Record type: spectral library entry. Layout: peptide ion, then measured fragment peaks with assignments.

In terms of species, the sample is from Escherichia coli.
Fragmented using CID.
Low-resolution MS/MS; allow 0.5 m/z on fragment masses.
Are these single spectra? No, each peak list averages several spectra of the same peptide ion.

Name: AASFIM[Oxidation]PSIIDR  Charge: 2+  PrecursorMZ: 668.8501
700.30, 1000 <y6>
847.30, 702 <y7>
637.10, 434 <b6>
701.40, 360 <y6 13C>
960.40, 333 <y8>
848.30, 305 <y7 13C>
597.90, 229 <y10^2>
588.90, 150 <y10-H2O^2>
619.20, 146 <b6-H2O>
490.10, 125 <b5>
961.40, 124 <y8 13C>
638.10, 118 <b6 13C>
554.20, 96 <y9^2>
403.30, 79
573.10, 75
603.20, 75 <y5>
359.00, 70 <b4-H2O>
547.90, 68
462.10, 64 <a5>
659.10, 62
290.20, 57
599.00, 54
916.10, 49
1107.50, 43 <y9>
555.10, 42
424.30, 42 <y7^2>
480.70, 40 <y8^2>
660.00, 40
620.20, 40 <b6-H2O 13C>
472.20, 39 <b5-H2O>
935.40, 38
400.90, 37
849.30, 37
574.20, 37
633.50, 35
495.30, 33
934.30, 33 <b9>
644.70, 31
589.60, 31
628.10, 31
1194.40, 30
377.20, 30 <b4>
331.10, 27
566.30, 27
524.00, 27
842.10, 25
444.10, 25
783.10, 24
629.40, 23
647.30, 22
330.20, 22
415.20, 22
604.30, 21 <y5 13C>
516.30, 20 <y4>
471.40, 20
650.40, 20
1162.10, 20
212.20, 19
917.30, 19
512.40, 18
638.90, 18
1029.30, 18
477.10, 18
610.50, 16
Confidence in the match: very strong, 99%